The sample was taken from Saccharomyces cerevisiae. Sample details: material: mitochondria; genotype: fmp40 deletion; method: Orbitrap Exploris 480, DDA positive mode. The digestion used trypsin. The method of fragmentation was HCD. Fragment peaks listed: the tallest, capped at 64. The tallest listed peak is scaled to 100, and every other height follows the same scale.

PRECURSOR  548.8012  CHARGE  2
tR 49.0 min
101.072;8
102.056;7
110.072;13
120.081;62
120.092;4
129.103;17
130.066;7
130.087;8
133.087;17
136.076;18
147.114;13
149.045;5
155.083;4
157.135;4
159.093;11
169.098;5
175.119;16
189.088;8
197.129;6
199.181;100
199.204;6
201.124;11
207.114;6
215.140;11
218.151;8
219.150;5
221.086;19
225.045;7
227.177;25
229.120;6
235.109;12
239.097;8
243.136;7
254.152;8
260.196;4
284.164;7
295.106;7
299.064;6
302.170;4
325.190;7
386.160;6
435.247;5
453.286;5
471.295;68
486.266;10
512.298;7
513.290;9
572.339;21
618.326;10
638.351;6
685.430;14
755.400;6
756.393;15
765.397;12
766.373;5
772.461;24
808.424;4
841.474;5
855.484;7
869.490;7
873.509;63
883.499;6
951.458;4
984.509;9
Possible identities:
1. LDLGWHLSR (0.90)
Mods: none
Elemental formula: C50H77N15O13
Calculated monoisotopic mass: 1095.5825 Da
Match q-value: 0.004
From protein: Iron-sulfur clusters transporter ATM1, mitochondrial (ATM1, P40416)
Location: 201-209
Species: Saccharomyces cerevisiae
Residues whose order the peaks leave open: L1-D2, G4-W5, H6-S8
Assignments:
y1: 175.119
y4: 512.298
y6: 755.400
b2: 229.120
a2: 201.124
imm. H: 110.072
imm. W: 159.093